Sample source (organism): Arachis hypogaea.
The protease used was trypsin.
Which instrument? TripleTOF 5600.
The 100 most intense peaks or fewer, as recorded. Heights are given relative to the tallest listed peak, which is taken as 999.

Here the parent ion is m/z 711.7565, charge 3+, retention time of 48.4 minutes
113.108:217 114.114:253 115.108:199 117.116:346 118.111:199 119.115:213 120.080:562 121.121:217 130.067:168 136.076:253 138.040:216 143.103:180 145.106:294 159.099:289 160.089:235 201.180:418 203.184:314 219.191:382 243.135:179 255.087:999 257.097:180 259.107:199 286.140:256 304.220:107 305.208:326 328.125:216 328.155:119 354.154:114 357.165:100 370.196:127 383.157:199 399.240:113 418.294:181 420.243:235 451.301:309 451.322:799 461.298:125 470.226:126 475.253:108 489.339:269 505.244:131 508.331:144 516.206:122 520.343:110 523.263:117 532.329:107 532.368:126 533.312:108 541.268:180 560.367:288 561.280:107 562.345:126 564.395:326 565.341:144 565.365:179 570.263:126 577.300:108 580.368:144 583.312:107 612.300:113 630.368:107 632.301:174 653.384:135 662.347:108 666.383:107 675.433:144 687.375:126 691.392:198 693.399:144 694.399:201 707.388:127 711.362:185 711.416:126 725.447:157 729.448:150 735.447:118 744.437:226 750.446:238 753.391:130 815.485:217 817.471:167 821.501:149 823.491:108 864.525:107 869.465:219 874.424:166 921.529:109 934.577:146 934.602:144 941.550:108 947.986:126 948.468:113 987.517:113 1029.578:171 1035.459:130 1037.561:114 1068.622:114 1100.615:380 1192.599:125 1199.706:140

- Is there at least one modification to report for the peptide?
  Yes. Mods: an iTRAQ 8-plex tag on the N-terminus and an iTRAQ 8-plex tag on K15.

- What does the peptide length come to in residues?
  Number of residues: 15.

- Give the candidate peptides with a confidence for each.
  {"[iTRAQ8plex]-IAAPSAVDAVLEQIK[iTRAQ8plex]": "99%"}

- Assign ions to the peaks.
  113.108 (reporter); 114.114 (reporter); 115.108 (reporter); 117.116 (reporter); 118.111 (reporter); 119.115 (reporter); 121.121 (reporter); 305.208 (tag ion); 418.294 (b1); 451.322 (y1); 489.339 (b2); 508.331 (y6-H2O++); 532.368 (a3); 560.367 (b3); 564.395 (y2); 675.433 (y3-NH3); 744.437 (b5); 815.485 (b6); 821.501 (y4); 934.577 (y5); 1029.578 (b8); 1100.615 (b9); 1199.706 (b10)